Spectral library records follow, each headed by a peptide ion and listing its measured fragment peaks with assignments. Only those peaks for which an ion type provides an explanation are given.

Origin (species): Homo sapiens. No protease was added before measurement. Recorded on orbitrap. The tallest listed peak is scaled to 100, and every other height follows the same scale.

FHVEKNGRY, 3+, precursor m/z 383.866
84.045 (7) Imm-E-H2O
84.081 (34) Imm-K-NH3
87.056 (6) Imm-N
102.056 (6) Imm-E
110.072 (46) Imm-H
120.081 (100) Imm-F
136.076 (39) Imm-Y
201.124 (11) int. VE-CO
209.140 (23) int. HV-CO
229.118 (5) int. VE
237.135 (24) int. HV
257.140 (18) a2
285.135 (64) b2
319.175 (4) y5++
395.204 (43) y3
492.217 (8) y4-NH3
509.248 (67) y4
513.246 (5) b4
637.343 (28) y5
748.370 (13) y6-H2O
766.385 (35) y6
865.461 (20) y7
1002.515 (32) y8
Chance of being right: 99%